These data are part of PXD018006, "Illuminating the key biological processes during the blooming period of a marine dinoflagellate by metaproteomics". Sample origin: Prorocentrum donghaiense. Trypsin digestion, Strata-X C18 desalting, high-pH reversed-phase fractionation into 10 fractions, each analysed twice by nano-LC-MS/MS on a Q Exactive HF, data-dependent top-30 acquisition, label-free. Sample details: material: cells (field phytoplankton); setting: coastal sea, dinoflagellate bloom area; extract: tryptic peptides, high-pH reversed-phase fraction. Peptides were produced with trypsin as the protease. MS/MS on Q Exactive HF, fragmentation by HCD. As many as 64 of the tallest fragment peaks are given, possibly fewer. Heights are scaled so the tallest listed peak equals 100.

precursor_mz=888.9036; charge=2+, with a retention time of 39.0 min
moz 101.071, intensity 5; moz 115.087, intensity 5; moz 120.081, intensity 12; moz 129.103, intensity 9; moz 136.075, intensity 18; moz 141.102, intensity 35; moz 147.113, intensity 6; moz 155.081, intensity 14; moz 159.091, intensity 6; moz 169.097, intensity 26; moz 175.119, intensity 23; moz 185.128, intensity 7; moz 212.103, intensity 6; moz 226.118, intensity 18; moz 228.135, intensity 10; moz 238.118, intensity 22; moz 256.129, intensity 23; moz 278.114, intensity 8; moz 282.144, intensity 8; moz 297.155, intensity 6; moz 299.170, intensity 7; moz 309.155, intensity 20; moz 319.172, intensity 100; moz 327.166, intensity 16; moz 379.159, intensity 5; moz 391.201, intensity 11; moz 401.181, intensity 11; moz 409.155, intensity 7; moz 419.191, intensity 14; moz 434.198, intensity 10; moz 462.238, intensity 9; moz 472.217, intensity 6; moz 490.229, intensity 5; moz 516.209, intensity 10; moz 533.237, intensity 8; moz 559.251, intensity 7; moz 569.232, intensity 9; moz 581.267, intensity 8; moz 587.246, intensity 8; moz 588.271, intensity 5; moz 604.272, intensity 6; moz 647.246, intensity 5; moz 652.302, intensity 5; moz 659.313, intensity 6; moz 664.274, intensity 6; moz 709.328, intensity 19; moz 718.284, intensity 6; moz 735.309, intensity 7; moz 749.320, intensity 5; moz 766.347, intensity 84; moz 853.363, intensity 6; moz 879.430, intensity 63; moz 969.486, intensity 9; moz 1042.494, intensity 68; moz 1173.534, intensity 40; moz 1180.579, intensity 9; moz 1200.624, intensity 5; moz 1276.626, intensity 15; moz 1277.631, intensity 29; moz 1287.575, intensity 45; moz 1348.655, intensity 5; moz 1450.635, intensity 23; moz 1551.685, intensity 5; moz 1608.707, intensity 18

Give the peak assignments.
m/z 175.12: y1 +R
m/z 319.17: y3 +GS
m/z 434.20: y4 +D
m/z 581.27: y5 +F
m/z 652.30: y6 +A
m/z 709.33: y7 +G
m/z 766.35: y8 +G
m/z 879.43: y9 +L
m/z 1042.49: y10 +Y
m/z 1173.53: y11 +M
m/z 1287.58: y12 +N
m/z 1450.64: y13 +Y
m/z 1551.69: y14 +T
m/z 1608.71: y15 +G
m/z 169.10: b2 +AP
m/z 226.12: b3 +G
m/z 327.17: b4 +T
m/z 490.23: b5 +Y
m/z 604.27: b6 +N
m/z 735.31: b7 +M
m/z 749.32: y8-NH3
m/z 309.16: b4-H2O
m/z 472.22: b5-H2O
m/z 587.25: b6-NH3
m/z 718.28: b7-NH3
m/z 141.10: a2
m/z 299.17: a4
m/z 155.08: int. PG
m/z 228.14: int. LGG
m/z 238.12: int. PGT-H2O
m/z 256.13: int. PGT
m/z 278.11: int. YN
m/z 379.16: int. TYN
m/z 409.16: int. YNM
m/z 419.19: int. PGTY
m/z 533.24: int. PGTYN
m/z 664.27: int. PGTYNM
m/z 120.08: imm(F)
m/z 136.08: imm(Y)

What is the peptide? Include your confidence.
APGTYNMYLGGAFDGSR (99%)

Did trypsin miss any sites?
The peptide contains none.

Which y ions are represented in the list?
y1, y3, y4, y5, y6, y7, y8, y9, y10, y11, y12, y13, y14 and y15.

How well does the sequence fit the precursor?
Against the calculated m/z of 888.9041, the error is -0.6 ppm.